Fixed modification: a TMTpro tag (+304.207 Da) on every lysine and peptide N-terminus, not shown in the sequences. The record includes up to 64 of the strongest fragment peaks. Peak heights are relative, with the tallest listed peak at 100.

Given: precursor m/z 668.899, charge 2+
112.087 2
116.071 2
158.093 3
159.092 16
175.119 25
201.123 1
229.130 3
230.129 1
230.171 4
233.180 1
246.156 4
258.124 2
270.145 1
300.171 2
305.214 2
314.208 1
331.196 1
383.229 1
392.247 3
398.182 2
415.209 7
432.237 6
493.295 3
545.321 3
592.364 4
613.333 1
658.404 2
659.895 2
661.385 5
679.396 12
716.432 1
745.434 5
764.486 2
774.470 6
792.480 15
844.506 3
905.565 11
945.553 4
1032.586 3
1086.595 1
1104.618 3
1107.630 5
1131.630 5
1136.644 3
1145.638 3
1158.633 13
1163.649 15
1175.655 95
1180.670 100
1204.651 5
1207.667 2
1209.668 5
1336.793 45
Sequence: STVSLIWAR
Match probability: 0.99
Chemical formula: C55[13C]7H102N14[15N]2O16
Calculated mass: 1335.7835 Da
Matched intensity: 41%
Cleavages seen: 8 of 8
Protein match: Titin (TTN, Q8WZ42)
Protein positions: 20131-20139
Organism: Homo sapiens
Measured neutral mass: 1335.783 Da
Fragment ions:
112.087 2 R-NH3 immonium
116.071 2 ?
158.093 3 y(1)-NH3+
159.092 16 W immonium
175.119 25 y(1)+
201.123 1 ?
229.130 3 y(2)-NH3+
230.129 1 ?
230.171 4 ?
233.180 1 ?
246.156 4 y(2)+
258.124 2 ?
270.145 1 ?
300.171 2 ?
305.214 2 whole tag
314.208 1 int SLI
331.196 1 ?
383.229 1 ?
392.247 3 b(1)+
398.182 2 ?
415.209 7 y(3)-NH3+
432.237 6 y(3)+
493.295 3 b(2)+
545.321 3 y(4)+
592.364 4 b(3)+
613.333 1 ?
658.404 2 y(5)+
659.895 2 precursor-H2O++
661.385 5 b(4)-H2O+
679.396 12 b(4)+
716.432 1 ?
745.434 5 y(6)+
764.486 2 a(5)+
774.470 6 b(5)-H2O+
792.480 15 b(5)+
844.506 3 y(7)+
905.565 11 b(6)+
945.553 4 y(8)+
1032.586 3 ?
1086.595 1 ?
1104.618 3 ?
1107.630 5 ?
1131.630 5 ?
1136.644 3 ?
1145.638 3 ?
1158.633 13 ?
1163.649 15 ?
1175.655 95 ?
1180.670 100 ?
1204.651 5 ?
1207.667 2 ?
1209.668 5 ?
1336.793 45 precursor+

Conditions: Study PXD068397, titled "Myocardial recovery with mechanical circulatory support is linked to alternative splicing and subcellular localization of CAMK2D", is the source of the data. Organism: Homo sapiens. The digestion used trypsin. MS used: Q Exactive HF-X. Peaks come from MaxQuant's processed lists, in which most multiply charged fragments are given as 1+.